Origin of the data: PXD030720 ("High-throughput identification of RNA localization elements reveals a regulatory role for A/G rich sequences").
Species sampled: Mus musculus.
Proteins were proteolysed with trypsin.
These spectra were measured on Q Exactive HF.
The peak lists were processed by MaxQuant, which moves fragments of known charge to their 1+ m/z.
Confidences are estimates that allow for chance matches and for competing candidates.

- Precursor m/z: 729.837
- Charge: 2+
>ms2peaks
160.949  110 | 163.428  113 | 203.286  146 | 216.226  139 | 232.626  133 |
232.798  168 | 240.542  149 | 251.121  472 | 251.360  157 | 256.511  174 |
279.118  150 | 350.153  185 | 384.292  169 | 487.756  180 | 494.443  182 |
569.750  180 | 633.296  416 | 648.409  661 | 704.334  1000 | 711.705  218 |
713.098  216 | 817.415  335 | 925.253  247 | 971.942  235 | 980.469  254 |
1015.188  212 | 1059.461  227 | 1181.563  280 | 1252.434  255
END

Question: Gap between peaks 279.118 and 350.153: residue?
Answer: Gap of 71.035 observed, consistent with residue mass 71.037 for alanine (A).

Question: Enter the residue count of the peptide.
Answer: It has 12 residues.

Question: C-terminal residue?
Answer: The residue is arginine (R).

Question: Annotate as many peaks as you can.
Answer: 633.296: y5; 704.334: y6; 817.415: y7; 980.469: y8; 279.118: b2; 350.153: b3; 251.121: a2

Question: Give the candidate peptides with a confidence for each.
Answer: MFAEYLASENQR
Est. probability: 0.99

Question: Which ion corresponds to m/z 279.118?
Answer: For m/z 279.118, the assignment is b2: the first 2 residues (MF), charge 1+.

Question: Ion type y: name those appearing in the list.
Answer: y5, y6, y7 and y8.

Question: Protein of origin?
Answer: Coatomer subunit epsilon (Cope, O89079), residues 86 to 97.

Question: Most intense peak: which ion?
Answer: Ion y6 is the peak at m/z 704.334: the last 6 residues (ASENQR), charge 1+.